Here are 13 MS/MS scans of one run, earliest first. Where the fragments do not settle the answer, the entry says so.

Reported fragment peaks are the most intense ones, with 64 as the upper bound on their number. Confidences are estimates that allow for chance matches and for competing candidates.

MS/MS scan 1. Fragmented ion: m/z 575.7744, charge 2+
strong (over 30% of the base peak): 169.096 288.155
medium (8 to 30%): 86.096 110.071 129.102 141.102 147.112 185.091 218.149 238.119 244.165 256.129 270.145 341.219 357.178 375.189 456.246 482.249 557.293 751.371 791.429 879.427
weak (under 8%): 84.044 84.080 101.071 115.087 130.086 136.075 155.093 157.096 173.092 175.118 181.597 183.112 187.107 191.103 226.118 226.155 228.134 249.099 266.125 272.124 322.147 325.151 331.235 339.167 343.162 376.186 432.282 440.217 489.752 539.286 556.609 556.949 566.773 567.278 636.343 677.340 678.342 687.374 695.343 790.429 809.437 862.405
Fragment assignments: 84.044 (Imm-Q-NH3) | 84.080 (Imm-K-NH3) | 86.096 (Imm-L/I) | 101.071 (Imm-Q) | 129.102 (y1-H2O) | 130.086 (y1-NH3) | 147.112 (y1) | 218.149 (y2) | 272.124 (b3) | 331.235 (y3) | 376.186 (y7²⁺) | 432.282 (y4) | 440.217 (y8²⁺) | 489.752 (y9²⁺) | 566.773 (parent-H2O²⁺) | 567.278 (parent-H2O²⁺ isotope) | 636.343 (y6) | 687.374 (y7-CH4SO) | 751.371 (y7) | 862.405 (y8-NH3) | 879.427 (y8)
First choice: GDVQDGM[+15.9949]TIAK (99%)

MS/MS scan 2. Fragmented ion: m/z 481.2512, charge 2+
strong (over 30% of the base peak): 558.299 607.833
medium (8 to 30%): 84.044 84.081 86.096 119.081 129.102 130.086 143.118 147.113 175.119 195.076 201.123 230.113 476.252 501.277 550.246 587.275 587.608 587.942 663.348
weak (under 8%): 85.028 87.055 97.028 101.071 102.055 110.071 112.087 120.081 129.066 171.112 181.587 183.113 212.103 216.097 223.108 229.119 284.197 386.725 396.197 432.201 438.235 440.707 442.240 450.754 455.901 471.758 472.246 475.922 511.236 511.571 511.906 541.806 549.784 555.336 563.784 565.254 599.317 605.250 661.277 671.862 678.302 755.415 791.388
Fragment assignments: 84.044 (Imm-Q-NH3) | 84.081 (Imm-K-NH3) | 86.096 (Imm-L/I) | 101.071 (Imm-Q) | 129.102 (y1-H2O) | 130.086 (y1-NH3) | 143.118 (a2) | 147.113 (y1) | 171.112 (b2) | 284.197 (b3) | 396.197 (y8²⁺) | 472.246 (parent-H2O²⁺) | 550.246 (y6) | 661.277 (y7-NH3) | 678.302 (y7) | 791.388 (y8)
First choice: GLLQGSSGDK (60%)

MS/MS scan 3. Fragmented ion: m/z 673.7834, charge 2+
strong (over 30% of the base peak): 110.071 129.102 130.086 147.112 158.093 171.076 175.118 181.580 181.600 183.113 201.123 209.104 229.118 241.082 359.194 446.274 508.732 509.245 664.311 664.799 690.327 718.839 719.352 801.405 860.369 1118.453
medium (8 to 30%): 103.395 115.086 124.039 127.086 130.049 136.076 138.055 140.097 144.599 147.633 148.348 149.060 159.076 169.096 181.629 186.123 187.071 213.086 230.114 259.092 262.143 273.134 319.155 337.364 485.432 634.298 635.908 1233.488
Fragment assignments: 129.102 (y1-H2O) | 130.086 (y1-NH3) | 147.112 (y1) | 201.123 (a2) | 229.118 (b2) | 262.143 (y2) | 359.194 (y3) | 860.369 (y7) | 1118.453 (y9) | 1233.488 (y10)
First choice: LDEEEEENPDK (99%)

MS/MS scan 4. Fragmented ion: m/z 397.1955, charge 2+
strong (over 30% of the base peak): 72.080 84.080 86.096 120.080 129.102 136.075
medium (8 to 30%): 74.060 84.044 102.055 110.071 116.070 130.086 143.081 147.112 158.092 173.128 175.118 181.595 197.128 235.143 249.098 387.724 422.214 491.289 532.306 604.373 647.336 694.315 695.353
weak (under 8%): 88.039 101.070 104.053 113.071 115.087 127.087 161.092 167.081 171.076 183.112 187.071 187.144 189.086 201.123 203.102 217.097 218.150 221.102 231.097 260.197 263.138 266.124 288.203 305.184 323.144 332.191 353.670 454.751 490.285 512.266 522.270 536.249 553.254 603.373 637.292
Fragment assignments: 72.080 (Imm-V) | 84.044 (Imm-E-H2O) | 88.039 (Imm-D) | 102.055 (Imm-E) | 120.080 (Imm-F) | 129.102 (a2) | 158.092 (y1-NH3) | 175.118 (y1) | 522.270 (y4) | 637.292 (y5) | 694.315 (y6)
First choice: VGDEAFR (70%)

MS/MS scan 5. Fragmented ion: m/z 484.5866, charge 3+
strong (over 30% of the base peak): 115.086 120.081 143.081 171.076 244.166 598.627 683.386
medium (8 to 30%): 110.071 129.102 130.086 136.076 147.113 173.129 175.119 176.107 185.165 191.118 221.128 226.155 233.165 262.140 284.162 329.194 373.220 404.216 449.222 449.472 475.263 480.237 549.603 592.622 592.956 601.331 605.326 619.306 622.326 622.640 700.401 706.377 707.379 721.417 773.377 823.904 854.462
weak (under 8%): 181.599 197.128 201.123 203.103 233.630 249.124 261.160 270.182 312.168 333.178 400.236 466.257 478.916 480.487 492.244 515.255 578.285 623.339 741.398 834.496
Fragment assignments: 110.071 (Imm-H) | 175.119 (y1) | 233.630 (y4²⁺) | 312.168 (y3-NH3) | 329.194 (y3) | 449.222 (y4-NH3) | 466.257 (y4) | 478.916 (parent-NH3³⁺) | 605.326 (y11²⁺) | 721.417 (y7) | 834.496 (y8)
First choice: AGNN[+0.9840]M[+15.9949]LLVGVHGPR (45%)

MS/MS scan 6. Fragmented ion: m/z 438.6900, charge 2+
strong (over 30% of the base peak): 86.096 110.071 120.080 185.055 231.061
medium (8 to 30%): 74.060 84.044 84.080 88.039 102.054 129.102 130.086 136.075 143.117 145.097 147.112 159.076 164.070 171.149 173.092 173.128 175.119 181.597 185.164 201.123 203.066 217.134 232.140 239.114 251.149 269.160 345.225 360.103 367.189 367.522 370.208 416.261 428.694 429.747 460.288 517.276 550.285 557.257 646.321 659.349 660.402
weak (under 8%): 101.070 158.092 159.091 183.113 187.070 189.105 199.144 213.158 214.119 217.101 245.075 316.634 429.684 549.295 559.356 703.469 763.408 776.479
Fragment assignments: 74.060 (Imm-T) | 84.044 (Imm-E-H2O) | 86.096 (Imm-L/I) | 88.039 (a1) | 102.054 (Imm-E) | 110.071 (Imm-H) | 120.080 (Imm-F) | 203.066 (a2) | 231.061 (b2) | 239.114 (internal-TH) | 245.075 (internal-DE) | 251.149 (y2-H2O) | 269.160 (y2) | 360.103 (b3) | 370.208 (y3) | 429.684 (parent-H2O²⁺) | 517.276 (y4) | 646.321 (y5)
First choice: DDEFTHL (90%)

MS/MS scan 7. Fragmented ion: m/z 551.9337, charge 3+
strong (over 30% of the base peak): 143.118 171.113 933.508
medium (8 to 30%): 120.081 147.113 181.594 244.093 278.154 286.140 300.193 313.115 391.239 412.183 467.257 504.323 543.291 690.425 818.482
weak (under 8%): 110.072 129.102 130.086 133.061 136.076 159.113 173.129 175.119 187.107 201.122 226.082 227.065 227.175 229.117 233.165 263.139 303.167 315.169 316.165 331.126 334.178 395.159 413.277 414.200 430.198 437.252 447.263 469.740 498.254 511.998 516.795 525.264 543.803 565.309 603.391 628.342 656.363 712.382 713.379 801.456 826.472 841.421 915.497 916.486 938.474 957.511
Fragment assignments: 120.081 (Imm-F) | 136.076 (Imm-Y) | 175.119 (y1) | 201.122 (a2) | 229.117 (b2) | 286.140 (b3) | 437.252 (y3) | 469.740 (y7²⁺) | 498.254 (y8²⁺) | 565.309 (y4) | 712.382 (y5) | 841.421 (y6) | 938.474 (y7)
First choice: IDGSQSAGPEFQYVR (90%)

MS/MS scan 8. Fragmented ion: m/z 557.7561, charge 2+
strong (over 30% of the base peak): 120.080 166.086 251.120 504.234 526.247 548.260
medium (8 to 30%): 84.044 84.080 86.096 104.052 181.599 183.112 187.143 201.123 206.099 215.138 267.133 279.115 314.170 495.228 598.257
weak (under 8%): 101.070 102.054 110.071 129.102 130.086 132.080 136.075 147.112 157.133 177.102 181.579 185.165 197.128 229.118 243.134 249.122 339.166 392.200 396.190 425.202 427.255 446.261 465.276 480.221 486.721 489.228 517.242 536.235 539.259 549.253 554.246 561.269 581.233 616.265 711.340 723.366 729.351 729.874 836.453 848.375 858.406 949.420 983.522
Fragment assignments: 84.044 (Imm-E-H2O) | 101.070 (Imm-Q) | 102.054 (a1) | 120.080 (Imm-F) | 166.086 (y1) | 201.123 (a2) | 229.118 (b2) | 249.122 (y2-H2O) | 267.133 (y2) | 339.166 (b3-H2O) | 396.190 (b4-H2O) | 425.202 (y4) | 536.235 (y5-H2O) | 554.246 (y5) | 561.269 (b5) | 848.375 (b8) | 949.420 (b9)
First choice: EVQGFESATF (99%)

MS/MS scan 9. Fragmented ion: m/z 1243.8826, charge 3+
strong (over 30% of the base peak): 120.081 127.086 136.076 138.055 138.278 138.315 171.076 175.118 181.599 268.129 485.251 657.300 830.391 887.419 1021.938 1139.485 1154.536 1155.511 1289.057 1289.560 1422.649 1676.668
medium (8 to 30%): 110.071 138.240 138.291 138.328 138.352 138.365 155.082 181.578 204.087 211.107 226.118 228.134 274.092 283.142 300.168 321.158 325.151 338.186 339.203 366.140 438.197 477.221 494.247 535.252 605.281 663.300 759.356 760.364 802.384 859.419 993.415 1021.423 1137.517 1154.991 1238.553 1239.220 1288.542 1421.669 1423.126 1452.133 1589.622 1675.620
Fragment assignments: 110.071 (Imm-H) | 120.081 (Imm-F) | 127.086 (a2) | 136.076 (Imm-Y) | 155.082 (b2) | 171.076 (internal-P[+15.9949]G) | 175.118 (y1) | 211.107 (internal-PP[+15.9949]) | 226.118 (internal-PQ) | 268.129 (internal-GPP[+15.9949]) | 283.142 (b3) | 321.158 (y2-NH3) | 325.151 (internal-GPP[+15.9949]G) | 338.186 (y2) | 438.197 (internal-P[+15.9949]GPP[+15.9949]G) | 477.221 (b5) | 485.251 (y3) | 535.252 (internal-PP[+15.9949]GPP[+15.9949]G) | 605.281 (b6) | 657.300 (y5) | 759.356 (b8) | 830.391 (b9) | 859.419 (a10) | 887.419 (b10) | 1021.423 (y19²⁺) | 1137.517 (b13-NH3) | 1139.485 (y9) | 1154.536 (b13) | 1154.991 (y22²⁺) | 1238.553 (b28²⁺) | 1288.542 (y25²⁺) | 1421.669 (b16)
First choice: GPQGHQGPAGPP[+15.9949]GPP[+15.9949]GP[+15.9949]PGPP[+15.9949]GVSGGGYDFGYDGDFYR (15%); alternatively GPQGHQGPAGPP[+15.9949]GPP[+15.9949]GPP[+15.9949]GP[+15.9949]PGVSGGGYDFGYDGDFYR (15%); alternatively GPQGHQGPAGPP[+15.9949]GPP[+15.9949]GPPGP[+15.9949]P[+15.9949]GVSGGGYDFGYDGDFYR (5%); alternatively GPQGHQGPAGPP[+15.9949]GPP[+15.9949]GP[+15.9949]P[+15.9949]GPPGVSGGGYDFGYDGDFYR (5%)

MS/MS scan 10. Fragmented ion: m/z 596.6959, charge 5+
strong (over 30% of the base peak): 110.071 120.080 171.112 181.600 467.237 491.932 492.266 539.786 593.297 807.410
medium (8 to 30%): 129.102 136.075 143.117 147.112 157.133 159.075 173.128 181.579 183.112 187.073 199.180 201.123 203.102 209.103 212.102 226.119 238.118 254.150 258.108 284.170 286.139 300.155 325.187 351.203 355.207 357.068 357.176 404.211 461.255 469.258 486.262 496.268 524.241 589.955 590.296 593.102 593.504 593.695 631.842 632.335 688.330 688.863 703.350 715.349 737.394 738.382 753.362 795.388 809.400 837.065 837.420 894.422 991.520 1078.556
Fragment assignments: 110.071 (Imm-H) | 129.102 (y1-H2O) | 143.117 (a2) | 147.112 (y1) | 159.075 (internal-SA) | 171.112 (b2) | 173.128 (internal-LS-CO) | 183.112 (internal-LS-H2O) | 187.073 (internal-AD) | 201.123 (internal-LS) | 209.103 (internal-AH) | 212.102 (internal-PN) | 258.108 (internal-ADA) | 284.170 (y2) | 286.139 (b3) | 300.155 (internal-DAL) | 355.207 (y3) | 357.176 (b4) | 404.211 (y7²⁺) | 491.932 (y14³⁺) | 492.266 (y4) | 496.268 (y9²⁺) | 539.786 (y10²⁺) | 593.102 (parent-H2O⁵⁺) | 593.297 (parent-NH3⁵⁺) | 631.842 (y12²⁺) | 688.330 (b14²⁺) | 688.863 (y13²⁺) | 703.350 (y6-NH3) | 737.394 (y14²⁺) | 807.410 (y7) | 991.520 (y9) | 1078.556 (y10)
First choice: VADALTN[-17.0265]AVAHVDDMPNALSALSDLHAHK (60%)

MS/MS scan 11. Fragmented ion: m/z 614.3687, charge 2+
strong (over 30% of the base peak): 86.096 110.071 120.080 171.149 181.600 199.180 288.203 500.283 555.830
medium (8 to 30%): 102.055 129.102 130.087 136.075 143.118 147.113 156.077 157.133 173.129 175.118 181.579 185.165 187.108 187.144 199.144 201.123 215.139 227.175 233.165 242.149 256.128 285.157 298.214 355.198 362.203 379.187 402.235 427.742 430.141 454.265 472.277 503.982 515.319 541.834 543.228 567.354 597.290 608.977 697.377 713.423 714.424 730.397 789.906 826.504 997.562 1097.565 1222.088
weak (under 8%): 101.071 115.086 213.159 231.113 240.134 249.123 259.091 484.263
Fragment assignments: 86.096 (Imm-L/I) | 101.071 (Imm-Q) | 171.149 (a2) | 199.144 (b2) | 213.159 (y2-H2O) | 285.157 (internal-LGN) | 355.198 (b4-H2O) | 402.235 (y4) | 454.265 (b5-H2O) | 472.277 (b5) | 515.319 (y5) | 567.354 (b6-H2O) | 713.423 (b7) | 826.504 (b8) | 997.562 (b10)
First choice: VVSSVLQLGNIV (90%)

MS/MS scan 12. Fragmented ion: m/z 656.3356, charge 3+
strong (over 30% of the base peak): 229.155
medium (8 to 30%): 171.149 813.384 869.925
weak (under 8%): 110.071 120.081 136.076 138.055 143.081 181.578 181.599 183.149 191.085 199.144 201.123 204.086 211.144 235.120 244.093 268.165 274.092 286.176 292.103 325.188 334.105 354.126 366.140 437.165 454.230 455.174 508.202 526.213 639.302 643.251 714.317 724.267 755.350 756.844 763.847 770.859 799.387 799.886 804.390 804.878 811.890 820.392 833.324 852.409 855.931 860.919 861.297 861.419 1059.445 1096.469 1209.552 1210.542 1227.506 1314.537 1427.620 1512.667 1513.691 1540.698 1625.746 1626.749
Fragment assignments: 110.071 (Imm-H) | 120.081 (Imm-F) | 171.149 (a2) | 199.144 (b2) | 211.144 (y2-H2O) | 229.155 (y2) | 235.120 (internal-HP) | 244.093 (internal-EN) | 268.165 (b3-H2O) | 286.176 (b3) | 325.188 (internal-PLN) | 334.105 (internal-SMD) | 454.230 (internal-PLNE) | 756.844 (b13²⁺) | 804.878 (b14-NH3²⁺) | 813.384 (b14²⁺) | 860.919 (b15-H2O²⁺) | 861.419 (b15-NH3²⁺) | 869.925 (b15²⁺) | 1059.445 (b9) | 1512.667 (b13)
First choice: VVSMDENFHPLNELIPL (85%)

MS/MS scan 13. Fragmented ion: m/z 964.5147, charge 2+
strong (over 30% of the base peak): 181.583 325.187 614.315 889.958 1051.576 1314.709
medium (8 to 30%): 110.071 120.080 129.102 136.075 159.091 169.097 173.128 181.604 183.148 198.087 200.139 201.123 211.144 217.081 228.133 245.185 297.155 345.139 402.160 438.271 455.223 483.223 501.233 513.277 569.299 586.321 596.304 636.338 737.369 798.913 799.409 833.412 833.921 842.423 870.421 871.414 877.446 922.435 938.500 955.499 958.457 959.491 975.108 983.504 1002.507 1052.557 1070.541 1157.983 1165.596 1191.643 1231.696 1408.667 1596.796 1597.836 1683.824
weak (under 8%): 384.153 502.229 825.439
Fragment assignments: 129.102 (a2) | 245.185 (y2) | 297.155 (b4-H2O) | 325.187 (internal-PIN) | 345.139 (internal-SAAD) | 438.271 (internal-IPIN) | 483.223 (b6-H2O) | 501.233 (b6) | 586.321 (a7) | 596.304 (b7-H2O) | 614.315 (b7) | 877.446 (y8) | 938.500 (b10) | 955.499 (parent-H2O²⁺) | 1051.576 (b11) | 1314.709 (y12) | 1596.796 (b16) | 1683.824 (b17)
First choice: VGSAADIPINISETDLSLL (90%)

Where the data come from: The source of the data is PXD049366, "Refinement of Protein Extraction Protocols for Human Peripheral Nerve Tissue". The sample analysed here came from Homo sapiens. enzyme=trypsin. Spectra were acquired by HCD fragmentation; the instrument was Orbitrap Eclipse.